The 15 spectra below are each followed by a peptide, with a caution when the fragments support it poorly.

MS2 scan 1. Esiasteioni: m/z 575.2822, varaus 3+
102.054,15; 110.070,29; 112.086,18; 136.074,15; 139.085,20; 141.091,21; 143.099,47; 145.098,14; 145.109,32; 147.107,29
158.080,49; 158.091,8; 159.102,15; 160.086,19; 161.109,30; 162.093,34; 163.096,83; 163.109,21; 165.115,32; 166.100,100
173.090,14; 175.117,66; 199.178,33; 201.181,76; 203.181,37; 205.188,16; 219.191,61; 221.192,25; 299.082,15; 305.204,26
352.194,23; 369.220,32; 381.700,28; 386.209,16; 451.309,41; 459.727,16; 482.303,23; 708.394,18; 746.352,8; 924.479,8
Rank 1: (itraq8)-RGEDSS(ph)PELPPR (60%); else (itraq8)-RGEDS(ph)SPELPPR (30%)
Same sequence; the site is what is uncertain.
Measured neutral mass: 1722.825 Da
Annotation (first sequence): 175.12 -> y1+ | 369.22 -> y3+ | 381.70 -> b4++ | 482.30 -> y4+ | 352.19 -> y3-NH3+ | 112.09 -> immonium R-NH3 | 708.39 -> y6+ | 459.73 -> b6-H3PO4++ | 102.05 -> immonium E | 158.09 -> y1-NH3+

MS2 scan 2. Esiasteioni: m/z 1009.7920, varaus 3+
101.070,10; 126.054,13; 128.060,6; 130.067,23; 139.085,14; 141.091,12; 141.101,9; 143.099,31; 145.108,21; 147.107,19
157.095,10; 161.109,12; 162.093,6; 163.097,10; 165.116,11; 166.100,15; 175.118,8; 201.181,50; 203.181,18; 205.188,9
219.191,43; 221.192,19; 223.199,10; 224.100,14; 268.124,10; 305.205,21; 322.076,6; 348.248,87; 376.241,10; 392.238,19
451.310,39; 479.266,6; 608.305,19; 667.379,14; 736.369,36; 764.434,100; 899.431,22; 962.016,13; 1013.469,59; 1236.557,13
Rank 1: (itraq8)-SSEQYNPGS(ph)PTSESNDAQPSEK(itraq8) (80%)
Measured neutral mass: 3026.354 Da
Annotation: 764.43 -> y4+ | 1013.47 -> b6+ | 451.31 -> y1+ | 736.37 -> b4+ | 899.43 -> b5+ | 392.24 -> b1+ | 608.31 -> b3+ | 667.38 -> y3+ | 1236.56 -> b9-H3PO4+ | 101.07 -> immonium Q | 479.27 -> b2+ | 322.08 -> internal-PGS(ph)

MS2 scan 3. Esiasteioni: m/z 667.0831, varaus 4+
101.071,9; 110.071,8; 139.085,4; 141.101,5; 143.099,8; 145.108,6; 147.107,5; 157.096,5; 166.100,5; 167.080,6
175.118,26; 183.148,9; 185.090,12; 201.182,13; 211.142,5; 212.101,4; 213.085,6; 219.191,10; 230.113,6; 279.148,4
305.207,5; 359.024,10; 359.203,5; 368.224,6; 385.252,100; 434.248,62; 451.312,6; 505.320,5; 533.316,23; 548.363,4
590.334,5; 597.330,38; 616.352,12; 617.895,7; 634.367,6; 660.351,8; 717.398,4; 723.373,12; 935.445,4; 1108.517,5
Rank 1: (itraq8)-EVTT(ph)QTTNSPRPIGSDPDPLR (45%); else (itraq8)-EVTTQTTNS(ph)PRPIGSDPDPLR (25%); else (itraq8)-EVTTQT(ph)TNSPRPIGSDPDPLR (5%)
Same sequence; the site is what is uncertain.
Measured neutral mass: 2664.303 Da
Annotation (first sequence): 385.25 -> y3+ | 434.25 -> b1+ | 597.33 -> y5+ | 175.12 -> y1+ | 533.32 -> b2+ | 185.09 -> internal-SP | 616.35 -> b3-H2O+ | 101.07 -> immonium Q | 183.15 -> internal-PI-CO | 660.35 -> y12++ | 634.37 -> b3+ | 368.22 -> y3-NH3+ | 167.08 -> internal-SP-H2O | 230.11 -> internal-QT | 213.09 -> internal-DP | 505.32 -> a2+ | 211.14 -> internal-PI | 157.10 -> internal-SP-CO | 305.21 -> tag ion | 212.10 -> internal-QT-H2O | 717.40 -> b4-H3PO4+

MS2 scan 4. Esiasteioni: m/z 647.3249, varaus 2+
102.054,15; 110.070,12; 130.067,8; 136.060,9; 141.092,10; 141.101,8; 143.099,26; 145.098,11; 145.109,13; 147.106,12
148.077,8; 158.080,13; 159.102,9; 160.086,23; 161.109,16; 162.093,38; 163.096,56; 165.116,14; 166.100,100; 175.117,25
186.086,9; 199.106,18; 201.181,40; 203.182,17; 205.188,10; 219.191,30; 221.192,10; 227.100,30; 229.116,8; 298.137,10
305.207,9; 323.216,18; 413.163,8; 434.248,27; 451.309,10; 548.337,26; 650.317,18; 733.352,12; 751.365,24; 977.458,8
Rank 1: (itraq8)-ESETPEANL (90%)
Calculated monoisotopic mass: 1292.6403 Da
Matched intensity: 15%
Measured neutral mass: 1292.635 Da
Order taken from the database: S2-E3, P5-E6, A7-L9
Annotation: 434.25 -> b1+ | 751.37 -> b4+ | 650.32 -> b3+ | 102.05 -> immonium E | 733.35 -> b4-H2O+ | 977.46 -> b6+ | 229.12 -> y2-NH3+

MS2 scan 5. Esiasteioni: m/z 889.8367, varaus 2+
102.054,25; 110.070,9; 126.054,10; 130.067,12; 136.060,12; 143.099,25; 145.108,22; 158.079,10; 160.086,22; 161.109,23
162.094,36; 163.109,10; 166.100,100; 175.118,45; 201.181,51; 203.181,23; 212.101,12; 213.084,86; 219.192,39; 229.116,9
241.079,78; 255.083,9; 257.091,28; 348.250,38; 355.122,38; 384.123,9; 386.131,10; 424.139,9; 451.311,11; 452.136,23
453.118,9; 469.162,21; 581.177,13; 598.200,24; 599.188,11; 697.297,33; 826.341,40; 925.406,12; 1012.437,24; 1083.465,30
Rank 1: (ac)-S(ph)ENNEASVETNC(cam)FR (99%)
Calculated monoisotopic mass: 1777.6615 Da
Matched intensity: 35%
Measured neutral mass: 1777.659 Da
Order taken from the database: S1-E5, T10-F13
Annotation: 241.08 -> b2-H3PO4+ | 175.12 -> y1+ | 826.34 -> y6+ | 355.12 -> b3-H3PO4+ | 697.30 -> y5+ | 1083.47 -> y9+ | 102.05 -> immonium E | 1012.44 -> y8+ | 598.20 -> b5-H3PO4+ | 469.16 -> b4-H3PO4+ | 925.41 -> y7+

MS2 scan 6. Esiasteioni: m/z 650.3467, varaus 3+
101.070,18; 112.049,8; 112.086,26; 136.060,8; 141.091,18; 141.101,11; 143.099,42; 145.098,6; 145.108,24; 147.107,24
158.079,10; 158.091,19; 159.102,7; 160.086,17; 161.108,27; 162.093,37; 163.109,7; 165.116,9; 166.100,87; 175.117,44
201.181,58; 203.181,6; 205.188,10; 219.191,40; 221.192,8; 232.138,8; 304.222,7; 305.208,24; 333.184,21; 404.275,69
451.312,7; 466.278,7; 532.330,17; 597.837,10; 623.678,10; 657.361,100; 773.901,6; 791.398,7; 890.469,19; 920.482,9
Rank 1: (itraq8)-VQATARPPS(ph)PLNTGR (98%)
Calculated monoisotopic mass: 1948.0198 Da
Matched intensity: 42%
Measured neutral mass: 1948.018 Da
Order taken from the database: A3-R6, P7-S9, P10-N12
Annotation: 657.36 -> y6+ | 404.28 -> b1+ | 175.12 -> y1+ | 112.09 -> immonium R-NH3 | 305.21 -> tag ion | 333.18 -> y3+ | 158.09 -> y1-NH3+ | 101.07 -> immonium Q | 532.33 -> b2+ | 597.84 -> b9-H3PO4++ | 920.48 -> y9-H3PO4+ | 232.14 -> y2+ | 466.28 -> b6++

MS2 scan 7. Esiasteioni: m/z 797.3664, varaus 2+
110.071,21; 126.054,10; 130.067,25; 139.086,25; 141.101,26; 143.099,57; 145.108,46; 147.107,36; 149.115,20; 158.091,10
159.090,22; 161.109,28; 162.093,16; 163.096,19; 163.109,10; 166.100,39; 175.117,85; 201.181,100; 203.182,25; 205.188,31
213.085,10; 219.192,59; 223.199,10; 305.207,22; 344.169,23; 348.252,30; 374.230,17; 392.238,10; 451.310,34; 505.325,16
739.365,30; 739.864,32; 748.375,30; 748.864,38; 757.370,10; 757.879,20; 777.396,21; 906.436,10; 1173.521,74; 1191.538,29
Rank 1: (itraq8)-S(ph)SEESMVVWR (55%); else (itraq8)-SS(ph)EESMVVWR (35%)
Same sequence; the site is what is uncertain.
Measured neutral mass: 1592.718 Da
Annotation (first sequence): 175.12 -> y1+ | 748.38 -> precursor-H3PO4++ | 344.17 -> y2-NH3+ | 159.09 -> immonium W | 777.40 -> y6+ | 906.44 -> y7+ | 158.09 -> y1-NH3+

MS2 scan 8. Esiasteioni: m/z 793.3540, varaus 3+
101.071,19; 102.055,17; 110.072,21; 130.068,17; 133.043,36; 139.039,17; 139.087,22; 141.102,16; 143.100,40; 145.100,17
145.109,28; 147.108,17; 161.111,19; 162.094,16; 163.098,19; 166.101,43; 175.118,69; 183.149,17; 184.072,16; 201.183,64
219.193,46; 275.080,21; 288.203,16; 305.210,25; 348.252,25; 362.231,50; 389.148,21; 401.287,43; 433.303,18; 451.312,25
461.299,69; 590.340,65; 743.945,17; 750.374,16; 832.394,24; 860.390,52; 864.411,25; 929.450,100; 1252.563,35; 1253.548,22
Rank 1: (itraq8)-GVEC(cam)NC(cam)LDVPSS(ph)C(cam)DLIR (50%); else (itraq8)-GVEC(cam)NC(cam)LDVPS(ph)SC(cam)DLIR (50%)
Same sequence; the site is what is uncertain.
Measured neutral mass: 2377.040 Da
Annotation (first sequence): 929.45 -> y8-H3PO4+ | 175.12 -> y1+ | 461.30 -> b2+ | 590.34 -> b3+ | 362.23 -> b1+ | 401.29 -> y3+ | 133.04 -> immonium C(cam) | 1252.56 -> b8+ | 864.41 -> b5+ | 305.21 -> tag ion | 832.39 -> y7-H3PO4+ | 275.08 -> internal-C(cam)N | 389.15 -> internal-VEC(cam) | 433.30 -> a2+ | 102.06 -> immonium E | 750.37 -> b4+ | 288.20 -> y2+

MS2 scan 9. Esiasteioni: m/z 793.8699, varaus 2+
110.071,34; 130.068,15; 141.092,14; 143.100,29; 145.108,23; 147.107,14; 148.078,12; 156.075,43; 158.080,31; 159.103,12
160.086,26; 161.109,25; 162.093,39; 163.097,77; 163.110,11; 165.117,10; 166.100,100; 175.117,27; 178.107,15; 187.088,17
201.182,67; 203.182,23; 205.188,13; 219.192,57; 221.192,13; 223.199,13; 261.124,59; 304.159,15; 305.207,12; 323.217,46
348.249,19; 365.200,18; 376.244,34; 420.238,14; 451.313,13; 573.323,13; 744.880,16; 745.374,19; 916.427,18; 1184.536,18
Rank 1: (itraq8)-AQS(ph)PSAVEEER (90%)
Calculated monoisotopic mass: 1585.7292 Da
Matched intensity: 13%
Measured neutral mass: 1585.725 Da
Order taken from the database: Q2-S3, P4-E9
Annotation: 376.24 -> b1+ | 175.12 -> y1+ | 348.25 -> a1+ | 916.43 -> y8+ | 744.88 -> precursor-H3PO4++ | 304.16 -> y2+ | 573.32 -> b3-H3PO4+

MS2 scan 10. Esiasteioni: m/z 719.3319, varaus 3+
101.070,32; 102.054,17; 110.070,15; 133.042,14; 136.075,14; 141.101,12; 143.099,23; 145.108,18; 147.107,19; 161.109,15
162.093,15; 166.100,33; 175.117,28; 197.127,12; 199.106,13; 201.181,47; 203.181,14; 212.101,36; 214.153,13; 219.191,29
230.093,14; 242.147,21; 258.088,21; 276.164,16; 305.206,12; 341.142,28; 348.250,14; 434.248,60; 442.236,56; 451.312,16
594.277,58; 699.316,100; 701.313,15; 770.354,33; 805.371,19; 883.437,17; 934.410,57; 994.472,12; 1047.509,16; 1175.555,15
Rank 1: (itraq8)-EC(cam)PNEIQIAPC(cam)PS(ph)TR (95%)
Calculated monoisotopic mass: 2154.9746 Da
Matched intensity: 66%
Measured neutral mass: 2154.974 Da
Order taken from the database: P3-N4, I8-S13
Annotation: 699.32 -> y6-H3PO4+ | 434.25 -> b1+ | 594.28 -> b2+ | 934.41 -> b5+ | 442.24 -> y4-H3PO4+ | 212.10 -> internal-PN | 770.35 -> y7-H3PO4+ | 101.07 -> immonium Q | 175.12 -> y1+ | 341.14 -> internal-PNE | 242.15 -> internal-IQ | 258.09 -> internal-C(cam)P | 805.37 -> b4+ | 102.05 -> immonium E | 883.44 -> y8-H3PO4+ | 276.16 -> y2+ | 1047.51 -> b6+ | 1175.56 -> b7+ | 133.04 -> immonium C(cam) | 230.09 -> internal-C(cam)P-CO | 214.15 -> internal-IQ-CO

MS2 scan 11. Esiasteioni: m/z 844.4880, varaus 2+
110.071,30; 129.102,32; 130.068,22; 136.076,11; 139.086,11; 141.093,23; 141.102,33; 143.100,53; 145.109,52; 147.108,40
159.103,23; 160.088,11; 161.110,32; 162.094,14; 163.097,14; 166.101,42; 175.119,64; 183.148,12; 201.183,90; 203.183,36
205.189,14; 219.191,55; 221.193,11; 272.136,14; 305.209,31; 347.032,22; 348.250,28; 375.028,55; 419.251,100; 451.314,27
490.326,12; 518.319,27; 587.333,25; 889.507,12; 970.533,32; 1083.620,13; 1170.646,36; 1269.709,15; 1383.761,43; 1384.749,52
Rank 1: (itraq8)-NVSLGNVLANINR (99%)
Calculated monoisotopic mass: 1686.9684 Da
Matched intensity: 30%
Measured neutral mass: 1686.961 Da
Order taken from the database: G5-N6, V7-L8, A9-N12
Annotation: 419.25 -> b1+ | 175.12 -> y1+ | 1170.65 -> y11+ | 970.53 -> y9+ | 305.21 -> tag ion | 518.32 -> b2+ | 587.33 -> y5+ | 1269.71 -> y12+ | 272.14 -> y2-NH3+ | 1083.62 -> y10+ | 889.51 -> b6+ | 490.33 -> a2+

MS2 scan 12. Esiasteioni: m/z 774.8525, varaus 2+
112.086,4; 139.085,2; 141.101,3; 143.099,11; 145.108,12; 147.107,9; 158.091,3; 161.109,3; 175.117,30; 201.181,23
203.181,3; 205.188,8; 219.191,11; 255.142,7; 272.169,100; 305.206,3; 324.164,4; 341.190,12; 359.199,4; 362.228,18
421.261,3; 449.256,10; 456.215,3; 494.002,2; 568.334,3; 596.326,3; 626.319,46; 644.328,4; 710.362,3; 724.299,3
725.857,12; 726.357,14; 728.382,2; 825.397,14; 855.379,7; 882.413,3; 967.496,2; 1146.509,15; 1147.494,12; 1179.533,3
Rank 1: (itraq8)-GSFGGDGLDS(ph)PR (99%)
Calculated monoisotopic mass: 1547.6924 Da
Matched intensity: 69%
Measured neutral mass: 1547.690 Da
Order taken from the database: L8-S10
Annotation: 272.17 -> y2+ | 626.32 -> y6-H3PO4+ | 175.12 -> y1+ | 362.23 -> b1+ | 825.40 -> b6+ | 726.36 -> precursor-H3PO4++ iso1 | 341.19 -> y3-H3PO4+ | 725.86 -> precursor-H3PO4++ | 449.26 -> b2+ | 255.14 -> y2-NH3+ | 855.38 -> y9-H3PO4+ | 112.09 -> immonium R-NH3 | 724.30 -> y6+ | 1179.53 -> b10-H3PO4+ | 568.33 -> a3+ | 710.36 -> b5+ | 456.22 -> y4-H3PO4+ | 882.41 -> b7+ | 158.09 -> y1-NH3+ | 596.33 -> b3+ | 421.26 -> a2+

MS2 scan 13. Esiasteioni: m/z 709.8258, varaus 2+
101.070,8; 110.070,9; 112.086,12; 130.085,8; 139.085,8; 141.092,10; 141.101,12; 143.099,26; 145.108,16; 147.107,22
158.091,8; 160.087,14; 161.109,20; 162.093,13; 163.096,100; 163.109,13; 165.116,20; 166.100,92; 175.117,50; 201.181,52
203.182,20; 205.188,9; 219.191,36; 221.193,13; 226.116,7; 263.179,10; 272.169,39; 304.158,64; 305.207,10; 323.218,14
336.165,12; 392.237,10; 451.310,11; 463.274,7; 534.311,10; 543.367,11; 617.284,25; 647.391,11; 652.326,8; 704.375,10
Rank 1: (itraq8)-SAAST(ph)PTDER (65%); else (itraq8)-SAAS(ph)TPTDER (30%)
Same sequence; the site is what is uncertain.
Measured neutral mass: 1417.637 Da
Annotation (first sequence): 304.16 -> y2+ | 175.12 -> y1+ | 617.28 -> y5+ | 112.09 -> immonium R-NH3 | 392.24 -> b1+ | 704.38 -> b5-H3PO4+ | 305.21 -> tag ion | 534.31 -> b3+ | 158.09 -> y1-NH3+ | 463.27 -> b2+

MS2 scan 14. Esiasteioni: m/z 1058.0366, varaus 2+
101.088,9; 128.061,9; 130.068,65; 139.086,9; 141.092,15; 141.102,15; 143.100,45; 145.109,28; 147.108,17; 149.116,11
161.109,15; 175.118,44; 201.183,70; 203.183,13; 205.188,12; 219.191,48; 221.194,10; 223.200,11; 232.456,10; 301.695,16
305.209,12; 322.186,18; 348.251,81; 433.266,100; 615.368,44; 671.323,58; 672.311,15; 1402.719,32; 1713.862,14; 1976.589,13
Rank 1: (itraq8)-QLS(ph)PSK(itraq8)DYGEFR (90%)
Calculated monoisotopic mass: 2114.0659 Da
Matched intensity: 28%
Measured neutral mass: 2114.059 Da
Order taken from the database: L2-S3, P4-E10
Annotation: 433.27 -> b1+ | 175.12 -> y1+ | 615.37 -> b3-H3PO4+ | 1402.72 -> y9+ | 322.19 -> y2+

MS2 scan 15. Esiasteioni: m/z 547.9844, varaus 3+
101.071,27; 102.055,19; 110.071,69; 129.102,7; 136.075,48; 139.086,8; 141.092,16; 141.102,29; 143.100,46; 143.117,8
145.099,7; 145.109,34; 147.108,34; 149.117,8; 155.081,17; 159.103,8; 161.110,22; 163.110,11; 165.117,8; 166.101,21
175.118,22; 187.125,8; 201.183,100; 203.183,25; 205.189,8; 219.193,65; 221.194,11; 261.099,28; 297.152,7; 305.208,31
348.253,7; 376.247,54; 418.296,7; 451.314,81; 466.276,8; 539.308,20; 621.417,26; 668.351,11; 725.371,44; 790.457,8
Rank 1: (itraq8)-AYEGPAQGIK(itraq8) (99%)
Calculated monoisotopic mass: 1640.9347 Da
Matched intensity: 37%
Measured neutral mass: 1640.931 Da
Order taken from the database: P5-Q7, G8-I9
Annotation: 451.31 -> y1+ | 376.25 -> b1+ | 136.08 -> immonium Y | 725.37 -> b4+ | 305.21 -> tag ion | 101.07 -> immonium Q | 621.42 -> y3+ | 539.31 -> b2+ | 102.06 -> immonium E | 668.35 -> b3+ | 297.15 -> internal-PAQ | 348.25 -> a1+

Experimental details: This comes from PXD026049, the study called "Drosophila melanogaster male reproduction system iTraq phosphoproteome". The sample was prepared from Drosophila melanogaster. Sample details: material: male reproductive system (testis, accessory gland, ejaculatory duct, ejaculatory bulb); extract: TiO2 phosphopeptide enrichment; mixed conditions: Wolbachia wMel-infected and uninfected males, 3 replicates each. The proteins were cleaved with trypsin. Data were collected with HCD fragmentation on Q Exactive HF.